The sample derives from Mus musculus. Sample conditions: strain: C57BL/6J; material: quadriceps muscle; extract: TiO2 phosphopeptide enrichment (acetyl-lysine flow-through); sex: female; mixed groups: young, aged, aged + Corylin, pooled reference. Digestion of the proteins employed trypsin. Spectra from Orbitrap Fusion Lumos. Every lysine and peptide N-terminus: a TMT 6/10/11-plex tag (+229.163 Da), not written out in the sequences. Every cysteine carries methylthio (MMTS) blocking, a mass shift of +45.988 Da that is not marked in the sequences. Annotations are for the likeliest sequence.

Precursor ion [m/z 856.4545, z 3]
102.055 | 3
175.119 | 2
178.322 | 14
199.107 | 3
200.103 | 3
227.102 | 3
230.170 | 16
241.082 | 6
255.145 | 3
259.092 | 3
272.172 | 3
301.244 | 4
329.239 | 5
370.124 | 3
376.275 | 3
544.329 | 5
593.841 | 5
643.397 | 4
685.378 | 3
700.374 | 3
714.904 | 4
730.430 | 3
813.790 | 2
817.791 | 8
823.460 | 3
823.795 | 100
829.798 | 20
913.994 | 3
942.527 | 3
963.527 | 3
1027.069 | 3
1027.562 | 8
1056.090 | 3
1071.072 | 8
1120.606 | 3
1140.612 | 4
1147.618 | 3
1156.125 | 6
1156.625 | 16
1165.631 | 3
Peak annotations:
102.055 → E immonium
175.119 → y1
230.170 → cleaved tag
255.145 → y2-NH3
272.172 → y2
301.244 → a1
329.239 → b1
544.329 → b3
593.841 → y8++
643.397 → b4
700.374 → y6
714.904 → y10++
730.430 → b5
823.795 → parent-H3PO4+++
913.994 → y14-H3PO4++
942.527 → b13-H3PO4++
963.527 → y15-H3PO4++
1027.562 → y16-H3PO4++
1056.090 → b15-H3PO4++
1071.072 → y17-H3PO4++
Sequence: VSQVSLES(+79.97)LEKENVQSPR
Confidence: probable
Other possibilities: none close
Modifications: phosphorylation on S8
Precursor error: +0.3 ppm
Bonds covered: 9 of 17
Protein: Nestin (Nes, Q6P5H2)